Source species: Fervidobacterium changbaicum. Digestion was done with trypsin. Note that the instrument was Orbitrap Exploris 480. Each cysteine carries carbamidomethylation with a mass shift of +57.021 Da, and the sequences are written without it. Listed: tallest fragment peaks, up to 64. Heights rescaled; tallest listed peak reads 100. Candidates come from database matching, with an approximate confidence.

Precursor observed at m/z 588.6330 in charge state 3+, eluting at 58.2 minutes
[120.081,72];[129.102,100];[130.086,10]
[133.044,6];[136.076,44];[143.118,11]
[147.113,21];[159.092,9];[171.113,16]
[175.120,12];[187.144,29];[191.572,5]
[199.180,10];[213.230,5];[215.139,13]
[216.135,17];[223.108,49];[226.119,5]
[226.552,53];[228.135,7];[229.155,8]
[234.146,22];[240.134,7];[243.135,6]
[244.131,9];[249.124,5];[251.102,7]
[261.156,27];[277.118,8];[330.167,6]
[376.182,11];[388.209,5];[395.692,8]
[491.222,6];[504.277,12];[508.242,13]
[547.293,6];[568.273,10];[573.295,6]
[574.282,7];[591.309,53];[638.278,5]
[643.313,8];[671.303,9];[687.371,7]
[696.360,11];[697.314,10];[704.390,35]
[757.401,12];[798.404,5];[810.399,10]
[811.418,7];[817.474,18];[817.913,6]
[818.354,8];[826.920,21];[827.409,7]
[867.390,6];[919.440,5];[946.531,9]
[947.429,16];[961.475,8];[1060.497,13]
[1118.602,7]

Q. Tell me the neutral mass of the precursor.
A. Subtract 1.00728 from the m/z and multiply the result by 3: 1762.877 Da.

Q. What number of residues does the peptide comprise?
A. The peptide has 14 residues.

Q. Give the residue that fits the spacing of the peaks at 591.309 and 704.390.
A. It works out to 113.081, which fits leucine or isoleucine (L/I) (residue mass 113.084).

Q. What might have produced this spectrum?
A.
* SYKEYFELISKDNK, 0.99

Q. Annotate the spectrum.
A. 120.08 [imm F], 129.10 [y1-H2O], 130.09 [y1-NH3], 136.08 [imm Y], 147.11 [y1], 215.14 [internal EL-CO], 216.14 [internal SK], 223.11 [a2], 243.14 [internal EL], 244.13 [y2-NH3], 249.12 [internal FE-CO], 251.10 [b2], 261.16 [y2], 277.12 [internal FE], 376.18 [y3], 491.22 [b4-NH3], 504.28 [y4], 508.24 [b4], 547.29 [y9 2+], 568.27 [internal KEYF], 573.30 [y5-H2O], 574.28 [y5-NH3], 591.31 [y5], 643.31 [a5], 671.30 [b5], 687.37 [y6-NH3], 704.39 [y6], 757.40 [y12 2+], 817.47 [y7], 946.53 [y8], 947.43 [b7], 1060.50 [b8]

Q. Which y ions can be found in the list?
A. y1, y2, y3, y4, y5, y6, y7, y8, y9 and y12.